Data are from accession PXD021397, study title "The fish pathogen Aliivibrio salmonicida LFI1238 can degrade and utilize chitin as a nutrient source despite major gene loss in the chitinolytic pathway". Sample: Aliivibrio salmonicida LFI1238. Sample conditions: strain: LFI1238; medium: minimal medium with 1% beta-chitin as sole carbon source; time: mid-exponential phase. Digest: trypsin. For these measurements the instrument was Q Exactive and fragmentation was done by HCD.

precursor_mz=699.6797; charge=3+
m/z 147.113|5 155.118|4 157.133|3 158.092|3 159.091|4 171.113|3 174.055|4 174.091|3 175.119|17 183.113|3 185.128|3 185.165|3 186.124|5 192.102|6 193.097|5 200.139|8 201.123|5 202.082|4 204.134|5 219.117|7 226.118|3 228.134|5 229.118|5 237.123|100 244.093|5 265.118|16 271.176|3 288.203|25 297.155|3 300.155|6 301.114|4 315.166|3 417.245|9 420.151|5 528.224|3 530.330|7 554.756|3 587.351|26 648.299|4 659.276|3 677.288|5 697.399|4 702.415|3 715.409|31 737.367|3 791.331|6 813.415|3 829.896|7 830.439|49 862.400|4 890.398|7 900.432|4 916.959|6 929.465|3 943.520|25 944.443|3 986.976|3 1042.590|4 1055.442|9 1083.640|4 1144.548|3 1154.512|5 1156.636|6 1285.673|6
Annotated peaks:
- 175.119: y1 +R
- 288.203: y2 +I
- 417.245: y3 +E
- 530.330: y4 +I
- 587.351: y5 +G
- 715.409: y6 +Q
- 830.439: y7 +D
- 943.520: y8 +I
- 1042.590: y9 +V
- 1156.636: y10 +N
- 1285.673: y11 +E
- 916.959: y15^2+
- 265.118: b2 +TY
- 1055.442: b8
- 528.224: b8^2+
- 1154.512: b9 +V
- 158.092: y1-NH3
- 271.176: y2-NH3
- 697.399: y6-H2O
- 813.415: y7-NH3
- 237.123: a2
- 171.113: int. GI
- 201.123: int. ID-CO
- 202.082: int. SN
- 229.118: int. ID
- 244.093: int. EN
- 300.155: int. GIE
- 301.114: int. DQG
- 420.151: int. SNW[+31.9898]
- 159.091: imm W
Sequences that fit: {"TYSNW[+31.9898]KENVIDQGIEIR": "85%", "something unlisted": "15%"}
PTMs: dioxidation on W5 | Matched intensity: 74% | Backbone bonds with an ion: 12 of 16 | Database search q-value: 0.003 | Order taken from the database: T1-Y2, S3-K6